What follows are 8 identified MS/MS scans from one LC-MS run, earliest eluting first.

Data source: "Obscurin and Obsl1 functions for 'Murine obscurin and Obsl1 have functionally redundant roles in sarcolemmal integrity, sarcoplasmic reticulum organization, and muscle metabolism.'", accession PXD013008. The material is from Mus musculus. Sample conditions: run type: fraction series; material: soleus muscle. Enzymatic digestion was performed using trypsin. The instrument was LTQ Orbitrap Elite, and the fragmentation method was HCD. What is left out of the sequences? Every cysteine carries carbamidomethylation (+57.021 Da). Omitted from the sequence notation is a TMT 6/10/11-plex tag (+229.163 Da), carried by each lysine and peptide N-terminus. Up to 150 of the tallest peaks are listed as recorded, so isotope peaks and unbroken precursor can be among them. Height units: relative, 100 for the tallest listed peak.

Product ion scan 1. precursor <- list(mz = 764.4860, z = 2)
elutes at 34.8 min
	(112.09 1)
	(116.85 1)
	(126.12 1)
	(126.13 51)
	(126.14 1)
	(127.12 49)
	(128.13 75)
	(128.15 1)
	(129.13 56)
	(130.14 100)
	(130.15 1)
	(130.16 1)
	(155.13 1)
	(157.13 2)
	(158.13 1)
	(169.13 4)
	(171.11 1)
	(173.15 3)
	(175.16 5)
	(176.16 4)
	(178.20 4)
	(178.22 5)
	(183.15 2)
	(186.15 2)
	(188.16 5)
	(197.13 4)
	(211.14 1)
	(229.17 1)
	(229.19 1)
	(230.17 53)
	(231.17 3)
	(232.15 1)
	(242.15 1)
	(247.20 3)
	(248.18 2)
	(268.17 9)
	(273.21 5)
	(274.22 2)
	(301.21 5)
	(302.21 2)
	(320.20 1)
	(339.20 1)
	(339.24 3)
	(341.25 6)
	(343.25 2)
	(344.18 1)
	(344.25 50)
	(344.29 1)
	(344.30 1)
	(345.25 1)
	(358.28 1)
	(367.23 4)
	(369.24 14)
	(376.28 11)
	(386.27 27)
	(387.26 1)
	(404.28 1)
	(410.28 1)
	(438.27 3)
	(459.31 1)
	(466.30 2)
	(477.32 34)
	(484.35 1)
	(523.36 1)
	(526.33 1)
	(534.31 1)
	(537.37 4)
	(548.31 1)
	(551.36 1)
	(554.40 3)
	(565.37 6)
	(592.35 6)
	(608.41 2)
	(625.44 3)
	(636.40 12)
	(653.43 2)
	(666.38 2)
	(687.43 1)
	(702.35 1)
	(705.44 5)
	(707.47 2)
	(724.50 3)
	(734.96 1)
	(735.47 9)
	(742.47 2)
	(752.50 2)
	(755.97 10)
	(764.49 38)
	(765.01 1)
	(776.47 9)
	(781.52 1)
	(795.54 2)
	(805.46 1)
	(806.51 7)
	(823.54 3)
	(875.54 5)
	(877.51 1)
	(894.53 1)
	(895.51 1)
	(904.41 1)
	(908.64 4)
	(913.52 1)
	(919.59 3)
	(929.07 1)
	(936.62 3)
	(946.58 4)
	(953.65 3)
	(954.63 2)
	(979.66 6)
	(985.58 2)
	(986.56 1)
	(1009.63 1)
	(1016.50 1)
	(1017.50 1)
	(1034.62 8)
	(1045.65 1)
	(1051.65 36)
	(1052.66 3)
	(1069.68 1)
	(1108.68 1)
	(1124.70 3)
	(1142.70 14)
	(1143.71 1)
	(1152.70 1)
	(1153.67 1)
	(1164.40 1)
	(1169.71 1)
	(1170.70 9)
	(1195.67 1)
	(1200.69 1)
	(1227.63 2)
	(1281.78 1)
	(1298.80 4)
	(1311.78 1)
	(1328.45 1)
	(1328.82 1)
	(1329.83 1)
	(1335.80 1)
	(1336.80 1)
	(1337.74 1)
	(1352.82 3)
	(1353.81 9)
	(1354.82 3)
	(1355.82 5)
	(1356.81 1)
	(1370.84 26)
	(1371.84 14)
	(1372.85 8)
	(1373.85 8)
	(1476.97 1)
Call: RPVDLLGATK
Match confidence: strong
Protein: Protein DOP1B (Dop1b, Q3UHQ6)
Fragment matches: immonium R-NH3 (112.09), reporter (126.12), reporter (126.13), reporter (127.12), reporter (128.13), reporter (129.13), reporter (130.14), intact tag (230.17), intact tag M+1 (231.17), int. LGA (242.15), a1 (358.28), y1 (376.28), b1 (386.27), y2-H2O (459.31), b2-NH3 (466.30), y2 (477.32), b8²⁺ (526.33), a3 (554.40), b3-NH3 (565.37), p-NH3²⁺ (755.97), p²⁺ (764.49), y7 (946.58), b8-NH3 (1034.62), y8 (1045.65), b8 (1051.65), b8 M+1 (1052.66), y9-H2O (1124.70), y9 (1142.70), y9 M+1 (1143.71), b9 (1152.70)

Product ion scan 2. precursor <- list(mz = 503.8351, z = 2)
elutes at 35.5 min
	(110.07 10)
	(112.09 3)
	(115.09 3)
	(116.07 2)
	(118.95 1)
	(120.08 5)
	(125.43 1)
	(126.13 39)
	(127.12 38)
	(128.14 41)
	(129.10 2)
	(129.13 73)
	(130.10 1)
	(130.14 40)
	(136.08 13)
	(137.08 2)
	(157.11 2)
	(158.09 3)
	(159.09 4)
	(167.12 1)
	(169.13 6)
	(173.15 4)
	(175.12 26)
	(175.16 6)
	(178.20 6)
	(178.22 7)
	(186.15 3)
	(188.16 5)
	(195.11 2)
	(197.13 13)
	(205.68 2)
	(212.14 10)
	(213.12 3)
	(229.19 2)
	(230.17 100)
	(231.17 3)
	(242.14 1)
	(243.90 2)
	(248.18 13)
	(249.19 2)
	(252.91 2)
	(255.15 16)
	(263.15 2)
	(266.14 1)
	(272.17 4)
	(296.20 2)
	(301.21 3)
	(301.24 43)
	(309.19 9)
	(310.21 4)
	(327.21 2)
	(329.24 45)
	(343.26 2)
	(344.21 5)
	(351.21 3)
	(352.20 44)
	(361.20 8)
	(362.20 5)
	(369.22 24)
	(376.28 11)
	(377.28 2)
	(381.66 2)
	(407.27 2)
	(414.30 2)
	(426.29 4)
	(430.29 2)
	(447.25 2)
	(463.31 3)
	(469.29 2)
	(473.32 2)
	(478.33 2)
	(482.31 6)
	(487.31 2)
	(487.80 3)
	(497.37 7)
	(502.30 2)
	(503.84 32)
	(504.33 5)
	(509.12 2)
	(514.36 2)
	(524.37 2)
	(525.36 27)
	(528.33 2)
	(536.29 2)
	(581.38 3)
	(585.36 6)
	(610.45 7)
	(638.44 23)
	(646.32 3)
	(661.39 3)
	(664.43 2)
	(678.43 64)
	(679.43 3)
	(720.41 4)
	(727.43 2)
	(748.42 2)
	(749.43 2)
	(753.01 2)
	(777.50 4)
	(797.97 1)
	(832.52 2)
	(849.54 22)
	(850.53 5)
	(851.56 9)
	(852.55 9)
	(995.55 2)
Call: VPVIPPR
Match confidence: very strong
Protein: Prolargin (Prelp, Q9JK53)
Fragment matches: immonium R-NH3 (112.09), reporter (126.13), reporter (127.12), reporter (128.14), reporter (129.13), reporter (130.14), y1-H2O (157.11), y1-NH3 (158.09), int. PP-CO (167.12), int. PV-CO (169.13), y1 (175.12), int. PP (195.11), int. PV (197.13), intact tag (230.17), intact tag M+1 (231.17), y2-NH3 (255.15), y2 (272.17), a1 (301.24), int. PVI (310.21), b1 (329.24), y3-H2O (351.21), y3-NH3 (352.20), y3 (369.22), int. PVIP (407.27), b2 (426.29), y4 (482.31), a3 (497.37), p²⁺ (503.84), b3 (525.36), y5 (581.38), a4 (610.45), b4 (638.44), y6 (678.43), y6 M+1 (679.43)

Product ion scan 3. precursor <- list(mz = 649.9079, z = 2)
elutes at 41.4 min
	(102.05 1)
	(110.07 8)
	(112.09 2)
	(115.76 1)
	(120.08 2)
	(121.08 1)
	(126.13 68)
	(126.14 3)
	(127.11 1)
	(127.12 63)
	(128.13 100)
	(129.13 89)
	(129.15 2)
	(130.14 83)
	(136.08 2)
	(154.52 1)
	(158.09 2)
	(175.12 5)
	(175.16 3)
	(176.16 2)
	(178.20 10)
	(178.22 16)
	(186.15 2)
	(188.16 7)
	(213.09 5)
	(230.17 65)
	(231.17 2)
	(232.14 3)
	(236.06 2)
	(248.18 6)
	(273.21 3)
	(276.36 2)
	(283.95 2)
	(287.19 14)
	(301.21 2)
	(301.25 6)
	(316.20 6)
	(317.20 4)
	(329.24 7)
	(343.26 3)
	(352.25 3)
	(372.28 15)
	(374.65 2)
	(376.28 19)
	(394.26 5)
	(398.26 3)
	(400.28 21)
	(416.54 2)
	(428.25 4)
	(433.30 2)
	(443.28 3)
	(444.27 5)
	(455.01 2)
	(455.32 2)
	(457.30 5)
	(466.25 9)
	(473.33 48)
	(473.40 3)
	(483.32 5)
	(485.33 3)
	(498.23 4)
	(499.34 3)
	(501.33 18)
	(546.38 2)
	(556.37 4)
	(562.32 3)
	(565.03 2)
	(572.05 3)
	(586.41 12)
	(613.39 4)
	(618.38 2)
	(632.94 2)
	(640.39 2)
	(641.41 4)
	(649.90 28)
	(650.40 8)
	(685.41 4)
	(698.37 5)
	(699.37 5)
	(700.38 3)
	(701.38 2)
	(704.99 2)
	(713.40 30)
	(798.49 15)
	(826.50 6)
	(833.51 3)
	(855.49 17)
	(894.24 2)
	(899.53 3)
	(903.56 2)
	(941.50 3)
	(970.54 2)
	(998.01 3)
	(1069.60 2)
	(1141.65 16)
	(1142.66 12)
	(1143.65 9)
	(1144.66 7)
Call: GLTPDLPK
Match confidence: very strong
Protein: Microtubule-associated protein (Map4, A0A0G2JFH2)
Fragment matches: reporter (126.13), reporter (127.12), reporter (128.13), reporter (129.13), reporter (130.14), intact tag (230.17), intact tag M+1 (231.17), b1 (287.19), a2 (372.28), y1 (376.28), b2 (400.28), y2 (473.33), b3-H2O (483.32), b3 (501.33), y3 (586.41), a5 (685.41), b5 (713.40), y5 (798.49), b6 (826.50), y6 (899.53)

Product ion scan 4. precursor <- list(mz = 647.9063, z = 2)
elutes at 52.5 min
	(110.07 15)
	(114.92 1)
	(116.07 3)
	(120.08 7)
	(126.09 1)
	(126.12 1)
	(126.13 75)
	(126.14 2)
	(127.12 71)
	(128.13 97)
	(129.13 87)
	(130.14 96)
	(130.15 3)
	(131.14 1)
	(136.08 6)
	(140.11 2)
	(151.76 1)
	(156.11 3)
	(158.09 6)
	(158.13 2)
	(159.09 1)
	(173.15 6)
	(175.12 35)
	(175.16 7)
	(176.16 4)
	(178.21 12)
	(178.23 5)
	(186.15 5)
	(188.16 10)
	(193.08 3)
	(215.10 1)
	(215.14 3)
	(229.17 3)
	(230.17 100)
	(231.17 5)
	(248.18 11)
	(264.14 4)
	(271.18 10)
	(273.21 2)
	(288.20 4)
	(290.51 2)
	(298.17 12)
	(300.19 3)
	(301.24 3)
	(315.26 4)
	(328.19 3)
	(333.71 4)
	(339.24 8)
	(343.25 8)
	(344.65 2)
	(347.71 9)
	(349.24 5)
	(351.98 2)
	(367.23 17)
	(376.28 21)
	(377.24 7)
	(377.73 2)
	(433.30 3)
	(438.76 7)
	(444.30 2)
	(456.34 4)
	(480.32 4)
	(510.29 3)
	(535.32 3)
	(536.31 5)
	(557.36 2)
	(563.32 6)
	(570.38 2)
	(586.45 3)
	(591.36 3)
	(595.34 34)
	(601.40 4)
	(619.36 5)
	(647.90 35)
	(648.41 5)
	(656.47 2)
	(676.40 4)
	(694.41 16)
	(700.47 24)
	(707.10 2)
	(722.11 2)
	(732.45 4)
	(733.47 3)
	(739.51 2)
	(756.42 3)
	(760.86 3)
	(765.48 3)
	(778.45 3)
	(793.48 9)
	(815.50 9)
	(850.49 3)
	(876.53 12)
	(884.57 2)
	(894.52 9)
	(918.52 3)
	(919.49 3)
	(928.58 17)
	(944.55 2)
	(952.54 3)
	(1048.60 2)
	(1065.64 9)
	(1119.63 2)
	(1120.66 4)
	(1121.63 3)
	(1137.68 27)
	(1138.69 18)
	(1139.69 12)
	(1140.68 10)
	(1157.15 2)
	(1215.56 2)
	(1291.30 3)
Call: HLDVVTLLR
Match confidence: very strong
Fragment matches: immonium H (110.07), reporter (126.12), reporter (126.13), reporter (127.12), reporter (128.13), reporter (129.13), reporter (130.14), reporter (131.14), y1-NH3 (158.09), y1 (175.12), intact tag (230.17), intact tag M+1 (231.17), y2-NH3 (271.18), y2 (288.20), int. VVT (300.19), int. LDV (328.19), a1 (339.24), b4²⁺ (347.71), b1 (367.23), b6-H2O²⁺ (438.76), b2 (480.32), b3 (595.34), y5 (601.40), p²⁺ (647.90), p²⁺ M+1 (648.41), b4-H2O (676.40), b4 (694.41), y6 (700.47), b5 (793.48), y7 (815.50), b6 (894.52), y8 (928.58)

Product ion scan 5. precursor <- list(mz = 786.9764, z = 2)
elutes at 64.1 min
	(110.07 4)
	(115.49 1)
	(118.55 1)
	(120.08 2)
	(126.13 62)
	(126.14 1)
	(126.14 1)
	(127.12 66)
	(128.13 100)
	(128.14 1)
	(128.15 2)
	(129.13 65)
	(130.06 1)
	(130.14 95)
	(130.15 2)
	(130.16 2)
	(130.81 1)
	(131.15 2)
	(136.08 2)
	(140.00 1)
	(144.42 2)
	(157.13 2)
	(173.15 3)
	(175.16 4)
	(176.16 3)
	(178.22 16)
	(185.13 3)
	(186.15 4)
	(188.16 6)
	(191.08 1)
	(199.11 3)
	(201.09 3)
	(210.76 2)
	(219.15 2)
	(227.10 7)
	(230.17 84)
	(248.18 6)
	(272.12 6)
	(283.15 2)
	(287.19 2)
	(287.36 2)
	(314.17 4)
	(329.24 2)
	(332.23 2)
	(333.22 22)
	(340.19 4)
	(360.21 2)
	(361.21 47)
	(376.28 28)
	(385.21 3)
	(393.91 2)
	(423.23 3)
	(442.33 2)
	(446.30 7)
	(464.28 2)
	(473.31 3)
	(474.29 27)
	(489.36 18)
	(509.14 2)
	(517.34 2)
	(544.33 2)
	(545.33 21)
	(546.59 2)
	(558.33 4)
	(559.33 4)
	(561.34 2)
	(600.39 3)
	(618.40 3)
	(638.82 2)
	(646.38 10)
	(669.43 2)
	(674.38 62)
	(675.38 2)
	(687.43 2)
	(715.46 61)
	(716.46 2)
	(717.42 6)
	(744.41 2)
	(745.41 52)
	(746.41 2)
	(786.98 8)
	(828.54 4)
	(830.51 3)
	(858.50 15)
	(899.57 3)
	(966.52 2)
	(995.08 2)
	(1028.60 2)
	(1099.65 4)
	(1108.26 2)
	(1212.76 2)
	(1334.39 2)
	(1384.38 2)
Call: MIAEAIPELK
Match confidence: very strong
Protein: Malate dehydrogenase, mitochondrial (Mdh2, P08249)
Fragment matches: reporter (126.13), reporter (126.14), reporter (127.12), reporter (128.13), reporter (129.13), reporter (130.14), reporter (131.15), int. IA-CO (157.13), int. IA (185.13), int. PE-CO (199.11), int. AE (201.09), int. PE (227.10), intact tag (230.17), int. AEA (272.12), int. IAE (314.17), a1 (333.22), int. IPE (340.19), b1 (361.21), y1 (376.28), int. IAEA (385.21), a2 (446.30), b2 (474.29), y2 (489.36), a3 (517.34), b3 (545.33), y3-H2O (600.39), y3 (618.40), a4 (646.38), b4 (674.38), b4 M+1 (675.38), y4 (715.46), y4 M+1 (716.46), a5 (717.42), b5 (745.41), y5 (828.54), b6 (858.50), y6 (899.57), y8 (1099.65)

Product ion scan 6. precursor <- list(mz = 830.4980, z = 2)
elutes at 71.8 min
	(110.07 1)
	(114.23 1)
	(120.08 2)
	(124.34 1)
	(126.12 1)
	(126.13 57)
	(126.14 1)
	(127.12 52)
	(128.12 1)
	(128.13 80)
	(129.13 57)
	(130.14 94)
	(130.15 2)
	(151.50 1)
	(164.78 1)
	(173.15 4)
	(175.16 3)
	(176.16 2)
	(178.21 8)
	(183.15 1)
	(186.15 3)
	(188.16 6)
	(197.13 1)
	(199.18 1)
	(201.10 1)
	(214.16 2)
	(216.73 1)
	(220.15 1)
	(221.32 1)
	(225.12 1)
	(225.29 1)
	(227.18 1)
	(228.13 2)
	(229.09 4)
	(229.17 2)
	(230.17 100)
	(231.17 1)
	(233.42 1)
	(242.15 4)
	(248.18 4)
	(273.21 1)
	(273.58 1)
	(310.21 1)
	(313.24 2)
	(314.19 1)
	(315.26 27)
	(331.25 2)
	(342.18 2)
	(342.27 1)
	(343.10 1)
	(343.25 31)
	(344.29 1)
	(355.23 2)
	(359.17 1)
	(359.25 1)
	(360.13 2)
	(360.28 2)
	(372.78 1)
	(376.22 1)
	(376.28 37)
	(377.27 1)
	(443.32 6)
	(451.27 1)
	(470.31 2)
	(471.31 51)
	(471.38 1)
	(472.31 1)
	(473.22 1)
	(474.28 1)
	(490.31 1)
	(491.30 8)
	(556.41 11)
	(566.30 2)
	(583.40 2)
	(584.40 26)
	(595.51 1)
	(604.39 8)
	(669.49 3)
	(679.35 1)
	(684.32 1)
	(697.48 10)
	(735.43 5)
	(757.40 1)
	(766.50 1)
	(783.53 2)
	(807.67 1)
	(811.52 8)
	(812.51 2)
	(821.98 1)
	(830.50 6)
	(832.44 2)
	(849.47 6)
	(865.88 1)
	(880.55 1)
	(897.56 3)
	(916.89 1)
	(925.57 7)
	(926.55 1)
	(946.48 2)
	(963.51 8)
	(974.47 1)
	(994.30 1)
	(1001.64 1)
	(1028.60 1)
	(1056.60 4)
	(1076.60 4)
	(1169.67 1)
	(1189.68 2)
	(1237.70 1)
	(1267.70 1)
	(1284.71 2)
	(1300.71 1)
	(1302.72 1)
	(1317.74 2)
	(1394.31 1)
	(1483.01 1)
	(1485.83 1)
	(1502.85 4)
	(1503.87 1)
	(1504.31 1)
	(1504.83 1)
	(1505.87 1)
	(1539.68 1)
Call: IQLINNMLDK
Match confidence: very strong
Protein: Phosphoglycerate kinase 1 (Pgk1, P09411)
Fragment matches: reporter (126.12), reporter (126.13), reporter (126.14), reporter (127.12), reporter (128.12), reporter (128.13), reporter (129.13), reporter (130.14), int. LI-CO (199.18), int. NN-CO (201.10), int. QL-CO (214.16), int. LI (227.18), int. IN (228.13), int. NN (229.09), intact tag (230.17), intact tag M+1 (231.17), int. QL (242.15), a1 (315.26), int. INN (342.18), b1 (343.25), int. QLI (355.23), int. NML (359.17), y1-NH3 (359.25), int. NNM (360.13), y1 (376.28), a2 (443.32), b2 (471.31), b2 M+1 (472.31), int. INNM (473.22), y2-NH3 (474.28), y2 (491.30), a3 (556.41), b3 (584.40), y3 (604.39), a4 (669.49), b4 (697.48), y4 (735.43), a5 (783.53), b5 (811.52), p-NH3²⁺ (821.98), y5-NH3 (832.44), y5 (849.47), b6 (925.57), y6-NH3 (946.48), y6 (963.51), b7 (1056.60), y7 (1076.60), y8 (1189.68), b9-NH3 (1267.70), b9 (1284.71), y9-NH3 (1300.71), y9 (1317.74)

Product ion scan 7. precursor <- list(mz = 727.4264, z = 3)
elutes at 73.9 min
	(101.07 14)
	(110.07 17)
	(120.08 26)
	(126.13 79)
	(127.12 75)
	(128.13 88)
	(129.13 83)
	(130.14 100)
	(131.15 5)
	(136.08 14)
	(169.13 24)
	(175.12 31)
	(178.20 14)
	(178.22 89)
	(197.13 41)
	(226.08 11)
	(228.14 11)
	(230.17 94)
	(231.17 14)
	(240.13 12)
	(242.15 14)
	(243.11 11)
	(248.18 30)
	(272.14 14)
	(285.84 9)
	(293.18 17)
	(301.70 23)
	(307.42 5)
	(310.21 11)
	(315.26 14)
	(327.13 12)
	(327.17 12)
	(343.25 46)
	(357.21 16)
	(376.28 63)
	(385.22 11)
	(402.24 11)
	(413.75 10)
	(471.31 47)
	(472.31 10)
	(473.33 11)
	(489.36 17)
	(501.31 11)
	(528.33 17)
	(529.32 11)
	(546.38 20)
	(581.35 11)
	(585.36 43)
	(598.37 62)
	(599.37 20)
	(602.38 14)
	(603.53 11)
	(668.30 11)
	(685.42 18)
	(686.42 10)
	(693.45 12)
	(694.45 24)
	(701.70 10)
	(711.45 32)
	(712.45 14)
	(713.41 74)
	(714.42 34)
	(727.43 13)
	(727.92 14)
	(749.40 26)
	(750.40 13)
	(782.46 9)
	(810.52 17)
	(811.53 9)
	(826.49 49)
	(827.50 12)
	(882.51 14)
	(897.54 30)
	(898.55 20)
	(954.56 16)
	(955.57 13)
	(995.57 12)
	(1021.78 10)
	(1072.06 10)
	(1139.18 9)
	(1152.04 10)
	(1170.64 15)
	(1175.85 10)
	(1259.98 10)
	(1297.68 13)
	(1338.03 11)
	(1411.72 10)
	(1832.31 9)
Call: LQNQLQTDLSVIPVINR
Match confidence: very strong
Protein: Aminopeptidase N (Anpep, P97449)
Fragment matches: immonium Q (101.07), reporter (126.13), reporter (127.12), reporter (128.13), reporter (129.13), reporter (130.14), reporter (131.15), y1 (175.12), intact tag (230.17), intact tag M+1 (231.17), y2-NH3 (272.14), int. VIP (310.21), a1 (315.26), b1 (343.25), y3-NH3 (385.22), y3 (402.24), b2 (471.31), b2 M+1 (472.31), y4 (501.31), y5-NH3 (581.35), b3 (585.36), y5 (598.37), y5 M+1 (599.37), a4 (685.42), a4 M+1 (686.42), y6 (711.45), b4 (713.41), b4 M+1 (714.42), y7 (810.52), b5 (826.49), y8 (897.54), y8 M+1 (898.55), b6 (954.56), b6 M+1 (955.57), b8 (1170.64)

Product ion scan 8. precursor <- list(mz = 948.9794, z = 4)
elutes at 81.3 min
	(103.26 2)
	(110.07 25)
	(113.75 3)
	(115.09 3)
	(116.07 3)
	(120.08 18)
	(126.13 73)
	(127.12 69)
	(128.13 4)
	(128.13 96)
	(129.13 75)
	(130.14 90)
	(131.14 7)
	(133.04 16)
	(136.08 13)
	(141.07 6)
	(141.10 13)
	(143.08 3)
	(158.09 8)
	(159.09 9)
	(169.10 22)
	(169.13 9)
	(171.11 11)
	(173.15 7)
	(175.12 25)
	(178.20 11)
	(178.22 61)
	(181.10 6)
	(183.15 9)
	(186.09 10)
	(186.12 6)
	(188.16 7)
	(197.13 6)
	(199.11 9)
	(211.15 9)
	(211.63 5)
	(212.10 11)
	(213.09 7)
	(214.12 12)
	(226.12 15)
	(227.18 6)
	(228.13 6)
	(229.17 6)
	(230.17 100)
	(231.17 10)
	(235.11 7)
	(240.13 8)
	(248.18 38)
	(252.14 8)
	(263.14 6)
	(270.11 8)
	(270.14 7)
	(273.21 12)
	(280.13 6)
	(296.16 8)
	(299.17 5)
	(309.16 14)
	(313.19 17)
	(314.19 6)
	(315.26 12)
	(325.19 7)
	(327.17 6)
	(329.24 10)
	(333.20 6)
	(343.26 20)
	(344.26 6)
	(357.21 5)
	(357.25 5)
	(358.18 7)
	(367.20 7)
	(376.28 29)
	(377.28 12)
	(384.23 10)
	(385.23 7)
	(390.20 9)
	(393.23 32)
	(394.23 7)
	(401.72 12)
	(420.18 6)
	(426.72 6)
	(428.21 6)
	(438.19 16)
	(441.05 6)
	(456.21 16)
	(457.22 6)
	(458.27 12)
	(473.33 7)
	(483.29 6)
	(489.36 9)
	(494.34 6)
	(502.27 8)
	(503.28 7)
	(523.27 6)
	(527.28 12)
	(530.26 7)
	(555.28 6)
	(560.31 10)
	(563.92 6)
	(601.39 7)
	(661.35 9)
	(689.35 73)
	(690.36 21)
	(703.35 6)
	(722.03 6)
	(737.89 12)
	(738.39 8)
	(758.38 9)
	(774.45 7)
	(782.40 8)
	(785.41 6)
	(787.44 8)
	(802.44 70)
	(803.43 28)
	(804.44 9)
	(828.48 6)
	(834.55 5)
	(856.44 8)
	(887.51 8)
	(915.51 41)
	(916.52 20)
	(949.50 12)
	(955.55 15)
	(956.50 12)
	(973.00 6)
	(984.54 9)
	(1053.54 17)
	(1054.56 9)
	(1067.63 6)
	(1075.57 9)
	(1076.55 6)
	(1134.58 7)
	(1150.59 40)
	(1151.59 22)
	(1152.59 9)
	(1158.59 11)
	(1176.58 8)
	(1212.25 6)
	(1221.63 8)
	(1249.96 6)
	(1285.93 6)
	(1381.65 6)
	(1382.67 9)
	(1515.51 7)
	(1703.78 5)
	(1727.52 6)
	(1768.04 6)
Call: CLGELICTLNAANVPAGTEVVCAPPTAYIDFAR
Match confidence: strong
Protein: Triosephosphate isomerase (Tpi1, P17751)
Fragment matches: immonium F (120.08), reporter (126.13), reporter (127.12), reporter (128.13), reporter (128.13), reporter (129.13), reporter (130.14), reporter (131.14), immonium C(cam) (133.04), immonium Y (136.08), y1-NH3 (158.09), y1 (175.12), int. PAG (226.12), intact tag (230.17), intact tag M+1 (231.17), int. PTA-H2O (252.14), int. PTA (270.14), int. PPT (296.16), int. LNA (299.17), int. PAGT (327.17), int. APPT (367.20), b1 (390.20), y3 (393.23), y3 M+1 (394.23), int. PAGTE (456.21), b2 (503.28), y9²⁺ (527.28), int. PAGTEV (555.28), b3 (560.31), a4 (661.35), b4 (689.35), b4 M+1 (690.36), b5 (802.44), b5 M+1 (803.43), b5 M+2 (804.44), b6 (915.51), y8 (956.50), y9 (1053.54), b7 (1075.57), y10 (1150.59), y10 M+1 (1151.59), y10 M+2 (1152.59), b8-H2O (1158.59), b8 (1176.58), y11 (1221.63), y12 (1381.65)